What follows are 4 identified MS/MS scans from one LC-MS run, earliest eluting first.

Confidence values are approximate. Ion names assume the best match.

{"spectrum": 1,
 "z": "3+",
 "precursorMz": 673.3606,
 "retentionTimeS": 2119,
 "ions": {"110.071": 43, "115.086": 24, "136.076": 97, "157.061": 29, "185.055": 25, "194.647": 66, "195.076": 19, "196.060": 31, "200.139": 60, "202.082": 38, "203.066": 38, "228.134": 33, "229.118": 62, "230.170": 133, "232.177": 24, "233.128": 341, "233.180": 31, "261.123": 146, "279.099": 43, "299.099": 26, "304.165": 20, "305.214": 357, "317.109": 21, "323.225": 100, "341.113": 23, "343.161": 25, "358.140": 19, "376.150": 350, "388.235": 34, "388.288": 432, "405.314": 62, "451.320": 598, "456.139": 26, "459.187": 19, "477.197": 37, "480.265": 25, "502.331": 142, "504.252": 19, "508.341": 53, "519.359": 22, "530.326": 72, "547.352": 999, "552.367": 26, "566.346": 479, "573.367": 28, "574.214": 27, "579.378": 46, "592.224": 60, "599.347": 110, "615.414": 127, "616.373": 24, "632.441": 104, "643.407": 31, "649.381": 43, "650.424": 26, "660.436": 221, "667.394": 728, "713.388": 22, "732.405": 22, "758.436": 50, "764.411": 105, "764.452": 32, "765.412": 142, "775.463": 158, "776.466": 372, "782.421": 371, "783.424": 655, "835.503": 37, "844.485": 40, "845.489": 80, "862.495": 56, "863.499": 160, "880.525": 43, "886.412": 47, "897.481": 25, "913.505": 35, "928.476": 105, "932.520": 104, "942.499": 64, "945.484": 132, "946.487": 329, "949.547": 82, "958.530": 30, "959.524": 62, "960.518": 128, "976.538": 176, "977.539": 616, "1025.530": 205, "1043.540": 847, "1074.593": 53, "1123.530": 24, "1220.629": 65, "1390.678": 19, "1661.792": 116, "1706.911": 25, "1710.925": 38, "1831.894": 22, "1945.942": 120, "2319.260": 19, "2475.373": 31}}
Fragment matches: 451.320 (y1 +K[+304.2071]); 566.346 (y2 +D); 667.394 (y3 +T); 782.421 (y4 +D); 945.484 (y5 +Y); 547.352 (b2 +K[+304.2071]N); 660.436 (b3 +I); 775.463 (b4 +D); 388.235 (b4(2+)); 862.495 (b5 +S); 976.538 (b6 +N); 649.381 (y3-H2O); 764.411 (y4-H2O); 530.326 (b2-NH3); 643.407 (b3-NH3); 758.436 (b4-NH3); 844.485 (b5-H2O); 958.530 (b6-H2O); 405.314 (a1); 519.359 (a2); 632.441 (a3); 299.099 (int(DSN-H2O)); 317.109 (int(DSN)); 343.161 (int(NID)); 376.150 (int(PYD)); 477.197 (int(PYDT)); 592.224 (int(PYDTD)); 136.076 (Imm-Y); 305.214 (whole tag)
Putative IDs:
1. K[+304.2071]NIDSNPYDTDK[+304.2071] [0.90]
2. [+304.2071]-KNIDSNPYDTDK[+304.2071] [0.10]
Too few site-determining ions to place the modification firmly.

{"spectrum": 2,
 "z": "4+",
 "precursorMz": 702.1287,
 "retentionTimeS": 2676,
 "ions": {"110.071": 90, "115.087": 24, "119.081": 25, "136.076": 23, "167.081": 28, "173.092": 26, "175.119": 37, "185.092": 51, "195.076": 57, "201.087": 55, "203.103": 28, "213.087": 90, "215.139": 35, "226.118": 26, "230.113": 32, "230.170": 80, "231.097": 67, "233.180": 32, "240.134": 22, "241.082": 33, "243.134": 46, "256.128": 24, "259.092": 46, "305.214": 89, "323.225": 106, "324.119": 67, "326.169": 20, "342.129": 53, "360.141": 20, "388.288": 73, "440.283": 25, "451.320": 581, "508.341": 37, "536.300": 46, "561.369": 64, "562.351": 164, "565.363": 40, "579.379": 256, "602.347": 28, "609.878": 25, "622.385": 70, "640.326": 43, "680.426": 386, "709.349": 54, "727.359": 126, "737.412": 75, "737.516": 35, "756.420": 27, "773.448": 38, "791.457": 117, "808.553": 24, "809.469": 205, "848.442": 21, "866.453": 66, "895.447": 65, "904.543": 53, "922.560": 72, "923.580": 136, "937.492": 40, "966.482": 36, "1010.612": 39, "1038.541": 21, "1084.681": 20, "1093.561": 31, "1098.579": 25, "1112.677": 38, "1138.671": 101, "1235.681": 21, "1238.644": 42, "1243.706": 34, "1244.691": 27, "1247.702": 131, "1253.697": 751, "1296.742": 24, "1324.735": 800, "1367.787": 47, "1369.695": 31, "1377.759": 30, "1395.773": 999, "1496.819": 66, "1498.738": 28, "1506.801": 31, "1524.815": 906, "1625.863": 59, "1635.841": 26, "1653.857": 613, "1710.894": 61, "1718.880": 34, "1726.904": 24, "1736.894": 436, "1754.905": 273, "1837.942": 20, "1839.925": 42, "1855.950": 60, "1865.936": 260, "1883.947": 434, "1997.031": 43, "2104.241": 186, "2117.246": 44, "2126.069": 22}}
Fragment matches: 451.320 (y1 +K[+304.2071]); 579.379 (y2 +Q); 680.426 (y3 +T); 809.469 (y4 +E); 922.560 (y5 +L); 737.516 (b1 +[+304.2071]-K[+304.2071]); 808.553 (b2 +A); 923.580 (b3 +D); 1010.612 (b4 +S); 1138.671 (b5 +Q); 1253.697 (b6 +N[+0.9840]); 1324.735 (b7 +A); 1395.773 (b8 +A); 1524.815 (b9 +E); 1653.857 (b10 +E); 1754.905 (b11 +T); 1883.947 (b12 +E); 1997.031 (b13 +L); 2126.069 (b14 +E); 561.369 (y2-H2O); 562.351 (y2-NH3); 791.457 (y4-H2O); 904.543 (y5-H2O); 1235.681 (b6-H2O); 1377.759 (b8-H2O); 1506.801 (b9-H2O); 1635.841 (b10-H2O); 1736.894 (b11-H2O); 1865.936 (b12-H2O); 1296.742 (a7); 1496.819 (a9); 1625.863 (a10); 1726.904 (a11); 1855.950 (a12); 173.092 (int(AE-CO)); 201.087 (int(AE)); 203.103 (int(ET-CO)); 213.087 (int(ET-H2O)); 215.139 (int(EL-CO)); 230.113 (int(TQ)); 231.097 (int(ET)); 241.082 (int(EE-H2O)); 243.134 (int(EL)); 259.092 (int(EE)); 342.129 (int(EET-H2O)); 360.141 (int(EET)); 305.214 (whole tag)
Putative IDs:
1. [+304.2071]-K[+304.2071]ADSQN[+0.9840]AAEETELETQK[+304.2071] [0.98]

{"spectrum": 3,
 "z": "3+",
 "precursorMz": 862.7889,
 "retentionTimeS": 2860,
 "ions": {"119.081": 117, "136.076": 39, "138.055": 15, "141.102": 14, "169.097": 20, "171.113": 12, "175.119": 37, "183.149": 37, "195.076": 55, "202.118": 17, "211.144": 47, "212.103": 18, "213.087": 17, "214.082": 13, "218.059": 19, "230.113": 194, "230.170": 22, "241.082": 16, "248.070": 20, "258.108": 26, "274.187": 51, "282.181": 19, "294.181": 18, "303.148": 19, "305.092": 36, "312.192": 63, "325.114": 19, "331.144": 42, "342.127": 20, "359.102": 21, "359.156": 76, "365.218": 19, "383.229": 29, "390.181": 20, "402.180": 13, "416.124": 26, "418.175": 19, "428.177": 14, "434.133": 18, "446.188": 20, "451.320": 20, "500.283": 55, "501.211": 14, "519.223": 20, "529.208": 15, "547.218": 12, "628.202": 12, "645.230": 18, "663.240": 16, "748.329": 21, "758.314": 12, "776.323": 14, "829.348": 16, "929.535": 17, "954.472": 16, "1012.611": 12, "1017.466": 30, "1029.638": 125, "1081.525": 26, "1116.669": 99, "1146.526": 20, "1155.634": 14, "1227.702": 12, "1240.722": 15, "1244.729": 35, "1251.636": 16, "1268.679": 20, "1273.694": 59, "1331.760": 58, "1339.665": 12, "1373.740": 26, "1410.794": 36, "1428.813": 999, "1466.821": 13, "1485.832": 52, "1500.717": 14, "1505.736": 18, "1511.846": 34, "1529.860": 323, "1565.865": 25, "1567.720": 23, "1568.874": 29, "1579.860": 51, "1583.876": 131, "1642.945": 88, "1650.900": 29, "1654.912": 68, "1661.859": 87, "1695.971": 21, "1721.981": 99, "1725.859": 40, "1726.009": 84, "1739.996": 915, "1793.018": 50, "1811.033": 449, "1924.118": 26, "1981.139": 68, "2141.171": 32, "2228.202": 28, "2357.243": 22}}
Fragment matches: 175.119 (y1 +R); 274.187 (y2 +V); 202.118 (y3(2+) +E); 500.283 (y4 +P); 1029.638 (y6 +PK[+304.2071]); 1116.669 (y7 +S); 1244.729 (y8 +Q); 1331.760 (y9 +S); 1428.813 (y10 +P); 1529.860 (y11 +T); 1642.945 (y12 +L); 1739.996 (y13 +P); 1811.033 (y14 +A); 1924.118 (y15 +I); 1981.139 (y16 +G); 2141.171 (y17 +C[+57.0215]); 2228.202 (y18 +S); 2357.243 (y19 +E); 230.113 (b2 +TQ); 359.156 (b3 +E); 446.188 (b4 +S); 663.240 (b6 +C[+57.0215]G); 776.323 (b7 +I); 1012.611 (y6-NH3); 1227.702 (y8-NH3); 1410.794 (y10-H2O); 1511.846 (y11-H2O); 1721.981 (y13-H2O); 1793.018 (y14-H2O); 212.103 (b2-H2O); 213.087 (b2-NH3); 342.127 (b3-NH3); 428.177 (b4-H2O); 645.230 (b6-H2O); 758.314 (b7-H2O); 829.348 (b8-H2O); 748.329 (a7); 141.102 (int(AP-CO)); 169.097 (int(AP)); 171.113 (int(GI)); 183.149 (int(PL-CO)); 211.144 (int(PL)); 218.059 (int(C[+57.0215]G)); 248.070 (int(SC[+57.0215])); 258.108 (int(QE)); 282.181 (int(IAP)); 294.181 (int(PLT-H2O)); 305.092 (int(SC[+57.0215]G)); 312.192 (int(PLT)); 331.144 (int(C[+57.0215]GI)); 383.229 (int(APLT)); 402.180 (int(C[+57.0215]GIA)); 418.175 (int(SC[+57.0215]GI)); 434.133 (int(ESC[+57.0215]G)); 929.535 (int(PSQSPK[+304.2071]))
Putative IDs:
1. TQESC[+57.0215]GIAPLTPSQSPK[+304.2071]PEVR [0.99]

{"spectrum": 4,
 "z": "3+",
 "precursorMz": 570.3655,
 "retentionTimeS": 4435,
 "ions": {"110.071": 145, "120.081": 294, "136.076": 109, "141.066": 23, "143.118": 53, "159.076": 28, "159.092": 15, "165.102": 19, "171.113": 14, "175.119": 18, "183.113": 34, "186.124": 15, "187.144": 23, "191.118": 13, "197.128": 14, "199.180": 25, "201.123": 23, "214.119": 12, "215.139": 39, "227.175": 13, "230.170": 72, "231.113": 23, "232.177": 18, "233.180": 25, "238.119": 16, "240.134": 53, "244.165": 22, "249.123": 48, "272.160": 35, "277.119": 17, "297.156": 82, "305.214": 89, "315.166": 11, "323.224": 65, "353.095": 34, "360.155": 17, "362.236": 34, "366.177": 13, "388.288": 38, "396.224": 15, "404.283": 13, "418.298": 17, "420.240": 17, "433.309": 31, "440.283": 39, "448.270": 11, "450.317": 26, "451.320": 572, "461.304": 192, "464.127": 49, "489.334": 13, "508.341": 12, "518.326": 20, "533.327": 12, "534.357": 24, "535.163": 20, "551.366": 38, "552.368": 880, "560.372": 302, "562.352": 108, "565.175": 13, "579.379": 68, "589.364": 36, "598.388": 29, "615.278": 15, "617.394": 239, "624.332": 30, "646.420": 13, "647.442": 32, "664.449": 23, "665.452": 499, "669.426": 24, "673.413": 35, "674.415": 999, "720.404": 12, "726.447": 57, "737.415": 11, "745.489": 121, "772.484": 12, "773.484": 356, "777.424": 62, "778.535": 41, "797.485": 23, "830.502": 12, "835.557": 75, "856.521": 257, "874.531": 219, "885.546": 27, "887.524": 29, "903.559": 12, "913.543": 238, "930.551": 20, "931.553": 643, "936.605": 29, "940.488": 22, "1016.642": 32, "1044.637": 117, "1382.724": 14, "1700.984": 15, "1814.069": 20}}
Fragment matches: 451.320 (y1 +K[+304.2071]); 552.368 (y2 +T); 665.452 (y3 +I); 778.535 (y4 +I); 835.557 (y5 +G); 936.605 (y6 +T); 362.236 (b1 +[+304.2071]-G); 461.304 (b2 +V); 560.372 (b3 +V); 617.394 (b4 +G); 674.415 (b5 +G); 773.484 (b6 +V); 874.531 (b7 +T); 931.553 (b8 +G); 1044.637 (b9 +I); 534.357 (y2-H2O); 647.442 (y3-H2O); 856.521 (b7-H2O); 913.543 (b8-H2O); 433.309 (a2); 646.420 (a5); 745.489 (a6); 903.559 (a8); 1016.642 (a9); 141.066 (int(TG-H2O)); 143.118 (int(GI-CO)); 159.076 (int(TG)); 171.113 (int(GI)); 183.113 (int(VT-H2O)); 187.144 (int(IT-CO)); 197.128 (int(IT-H2O)); 199.180 (int(II-CO)); 201.123 (int(VT)); 214.119 (int(VGG)); 215.139 (int(IT)); 227.175 (int(II)); 272.160 (int(TGI)); 315.166 (int(GGVT)); 305.214 (whole tag)
Putative IDs:
1. [+304.2071]-GVVGGVTGIITK[+304.2071] [0.99]

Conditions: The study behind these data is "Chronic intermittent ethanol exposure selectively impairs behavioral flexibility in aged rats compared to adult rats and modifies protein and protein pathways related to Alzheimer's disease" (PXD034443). Organism of origin: Rattus norvegicus. Recorded for this sample: material: hippocampus; time: young adult (8 weeks old at start); tmt mix: ethanol gavage and water gavage rats; fraction: 17. Protease: trypsin. The instrument in this experiment was Q Exactive HF.